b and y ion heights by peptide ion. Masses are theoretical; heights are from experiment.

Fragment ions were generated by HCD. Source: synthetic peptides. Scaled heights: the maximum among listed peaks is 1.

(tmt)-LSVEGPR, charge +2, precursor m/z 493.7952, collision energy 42
175.119 <0.510> <y1>
272.172 <0.220> <y2>
329.193 <1.000> <y3>
343.254 <0.310> <b1>
430.286 <0.610> <b2>
458.236 <0.040> <y4>
529.355 <0.330> <b3>
557.304 <0.050> <y5>
644.336 <0.170> <y6>
658.397 <0.320> <b4>
715.419 <0.200> <b5>

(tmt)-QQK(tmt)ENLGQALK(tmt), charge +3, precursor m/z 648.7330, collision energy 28
358.229 <0.170> <b1>
376.276 <0.750> <y1>
422.276 <0.070> <b3++>
486.287 <0.130> <b2>
486.798 <0.370> <b4++>
489.360 <0.420> <y2>
543.819 <0.430> <b5++>
560.397 <0.370> <y3>
600.361 <1.000> <b6++>
628.872 <0.460> <b7++>
688.456 <0.210> <y4>
692.901 <0.730> <b8++>
728.420 <0.520> <b9++>
729.956 <0.090> <y9++>
745.477 <0.480> <y5>
784.962 <0.270> <b10++>
793.985 <0.220> <y10++>

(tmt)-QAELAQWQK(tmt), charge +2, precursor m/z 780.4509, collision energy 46
358.229 <0.790> <b1>
376.276 <0.300> <y1>
429.266 <0.430> <b2>
504.334 <0.160> <y2>
558.308 <1.000> <b3>
671.393 <0.390> <b4>
690.414 <0.100> <y3>
742.430 <0.230> <b5>
818.472 <0.030> <y4>
870.488 <0.090> <b6>
889.509 <0.030> <y5>

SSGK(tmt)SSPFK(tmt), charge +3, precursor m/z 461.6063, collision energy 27
175.071 <0.070> <b2>
295.179 <0.090> <b4++>
310.702 <0.560> <y3++>
338.695 <0.040> <b5++>
354.218 <0.050> <y4++>
376.276 <0.230> <y1>
382.211 <0.080> <b6++>
523.344 <0.180> <y2>
589.351 <0.130> <b4>
604.874 <0.060> <y7++>
620.397 <1.000> <y3>
676.383 <0.050> <b5>
707.429 <0.070> <y4>
763.415 <0.170> <b6>
794.461 <0.040> <y5>

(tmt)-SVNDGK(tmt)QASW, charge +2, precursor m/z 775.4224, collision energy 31
205.097 <0.020> <y1>
292.129 <0.030> <y2>
317.202 <0.240> <b1>
416.271 <0.160> <b2>
491.225 <0.010> <y4>
530.314 <0.260> <b3>
594.343 <0.350> <b7++>
629.861 <0.500> <b8++>
645.341 <1.000> <b4>
673.377 <0.560> <b9++>
702.362 <0.040> <b5>
848.483 <0.040> <y5>
905.504 <0.720> <y6>
1020.531 <0.070> <y7>
1059.620 <0.020> <b6>
1134.574 <0.160> <y8>
1233.642 <0.090> <y9>

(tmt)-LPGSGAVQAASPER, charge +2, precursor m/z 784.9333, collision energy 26
175.119 <0.070> <y1>
343.254 <0.870> <b1>
401.214 <0.020> <y3>
440.307 <0.010> <b2>
488.246 <0.020> <y4>
559.283 <0.020> <y5>
584.361 <0.020> <b4>
613.810 <0.230> <y13++>
630.321 <0.010> <y6>
712.419 <0.030> <b6>
758.379 <0.030> <y7>
811.488 <0.030> <b7>
857.448 <0.020> <y8>
939.546 <0.020> <b8>
985.506 <0.030> <y10>
1072.538 <0.010> <y11>
1081.620 <0.030> <b10>
1129.560 <0.030> <y12>
1168.652 <0.050> <b11>
1226.612 <1.000> <y13>
1394.748 <0.040> <b13>

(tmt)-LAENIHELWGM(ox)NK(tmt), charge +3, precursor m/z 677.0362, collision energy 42
343.254 <0.150> <b1>
376.276 <0.170> <y1>
414.291 <0.130> <b2>
454.264 <0.370> <b6++>
490.319 <0.160> <y2>
518.785 <0.330> <b7++>
543.334 <0.270> <b3>
575.327 <0.040> <b8++>
637.354 <0.020> <y3>
657.377 <1.000> <b4>
694.376 <0.050> <y4>
696.877 <0.010> <b10++>
770.461 <0.640> <b5>
880.455 <0.020> <y5>
907.520 <0.020> <b6>
1036.562 <0.020> <b7>

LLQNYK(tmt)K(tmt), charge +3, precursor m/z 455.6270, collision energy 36
227.175 <0.100> <b2>
355.234 <0.020> <b3>
367.270 <0.320> <y2++>
376.276 <0.510> <y1>
448.802 <0.330> <y3++>
505.824 <0.930> <y4++>
569.853 <1.000> <y5++>
626.395 <0.190> <y6++>

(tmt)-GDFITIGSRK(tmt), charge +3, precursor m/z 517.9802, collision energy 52
287.192 <0.060> <b1>
310.208 <0.010> <y3++>
376.276 <0.240> <y1>
402.219 <1.000> <b2>
549.287 <0.500> <b3>
662.371 <0.140> <b4>
676.430 <0.020> <y4>
763.419 <0.050> <b5>
789.514 <0.010> <y5>
890.562 <0.020> <y6>